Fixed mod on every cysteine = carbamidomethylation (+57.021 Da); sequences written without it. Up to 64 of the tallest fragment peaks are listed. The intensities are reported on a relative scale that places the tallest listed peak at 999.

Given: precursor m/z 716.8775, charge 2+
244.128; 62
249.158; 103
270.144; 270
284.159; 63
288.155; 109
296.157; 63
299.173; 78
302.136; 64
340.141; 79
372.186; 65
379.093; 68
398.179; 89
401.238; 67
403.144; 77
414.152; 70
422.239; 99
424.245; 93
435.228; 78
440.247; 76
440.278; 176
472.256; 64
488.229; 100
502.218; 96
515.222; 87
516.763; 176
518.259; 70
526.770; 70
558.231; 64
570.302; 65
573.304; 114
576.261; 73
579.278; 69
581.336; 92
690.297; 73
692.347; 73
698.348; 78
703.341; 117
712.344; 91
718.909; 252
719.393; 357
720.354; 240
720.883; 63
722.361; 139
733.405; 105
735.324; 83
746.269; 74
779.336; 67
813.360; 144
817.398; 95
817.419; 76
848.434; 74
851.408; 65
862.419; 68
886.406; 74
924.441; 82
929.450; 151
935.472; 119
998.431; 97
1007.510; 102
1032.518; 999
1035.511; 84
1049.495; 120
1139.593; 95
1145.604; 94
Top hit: STVLPSDGLSSELK (confidence 0.90)
Modified residues: none
Share of listed intensity explained: 29%
Bond coverage: 5 of 13
Observed mass: 1431.740 Da
Peaks accounted for:
- 733.41: y7
- 848.43: y8 +D
- 935.47: y9 +S
- 1032.52: y10 +P
- 516.76: y10(2+)
- 1145.60: y11 +L
- 573.30: y11(2+)
- 288.16: b3 +STV
- 401.24: b4 +L
- 270.14: b3-H2O

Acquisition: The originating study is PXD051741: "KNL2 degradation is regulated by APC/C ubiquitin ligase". The sample was sourced from Arabidopsis thaliana. Sample conditions: extract: IgG bead affinity purification, in-gel tryptic digest. The proteins were cleaved with trypsin. Measured on maXis.